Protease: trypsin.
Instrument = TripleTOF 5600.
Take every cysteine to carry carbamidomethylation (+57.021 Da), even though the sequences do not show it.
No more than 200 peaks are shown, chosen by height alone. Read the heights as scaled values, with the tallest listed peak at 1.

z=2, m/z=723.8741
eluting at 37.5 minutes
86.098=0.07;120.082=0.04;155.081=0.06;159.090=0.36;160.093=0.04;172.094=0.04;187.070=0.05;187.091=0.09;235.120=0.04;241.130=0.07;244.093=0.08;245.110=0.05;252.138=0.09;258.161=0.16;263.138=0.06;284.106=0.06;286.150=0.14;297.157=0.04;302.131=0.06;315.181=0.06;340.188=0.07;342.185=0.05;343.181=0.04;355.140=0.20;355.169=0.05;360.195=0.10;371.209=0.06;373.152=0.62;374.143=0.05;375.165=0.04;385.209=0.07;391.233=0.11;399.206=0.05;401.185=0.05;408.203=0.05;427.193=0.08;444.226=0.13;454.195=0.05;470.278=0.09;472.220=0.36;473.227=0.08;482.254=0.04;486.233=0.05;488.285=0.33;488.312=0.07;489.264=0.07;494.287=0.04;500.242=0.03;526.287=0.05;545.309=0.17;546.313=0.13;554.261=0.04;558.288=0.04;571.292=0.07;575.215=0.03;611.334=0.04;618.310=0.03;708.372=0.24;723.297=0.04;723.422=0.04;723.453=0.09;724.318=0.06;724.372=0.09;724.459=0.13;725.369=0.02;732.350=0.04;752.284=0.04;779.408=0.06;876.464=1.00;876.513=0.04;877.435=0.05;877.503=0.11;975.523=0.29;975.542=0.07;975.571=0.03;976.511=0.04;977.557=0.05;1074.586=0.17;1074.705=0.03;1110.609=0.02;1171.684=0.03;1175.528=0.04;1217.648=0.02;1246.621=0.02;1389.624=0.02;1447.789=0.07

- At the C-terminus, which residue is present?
  K, lysine.

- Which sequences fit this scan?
  ADWVVPAYGPPFK
ID confidence: 99%

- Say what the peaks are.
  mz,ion
391.233,y_3+
488.285,y_4+
545.309,y_5+
708.372,y_6+
779.408,y_7+
876.464,y_8+
975.523,y_9+
1074.586,y_10+
187.070,b_2+
373.152,b_3+
472.220,b_4+
571.292,b_5+
470.278,y_4-H2O+
355.140,b_3-H2O+
444.226,a_4+
155.081,internal-GP
399.206,internal-GPPF
401.185,internal-DWV
486.233,internal-PAYGP
120.082,imm. F
159.090,imm. W
160.093,imm. W M+1
473.227,b_4+ M+1

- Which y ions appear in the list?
  y3, y4, y5, y6, y7, y8, y9 and y10.

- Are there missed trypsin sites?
  Zero missed sites.

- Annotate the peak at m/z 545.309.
  The peak at m/z 545.309 is the ion y_5+, which here means the last 5 residues (GPPFK), charge 1+.

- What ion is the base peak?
  Ion y_8+ is the peak at m/z 876.464: the last 8 residues (PAYGPPFK), charge 1+.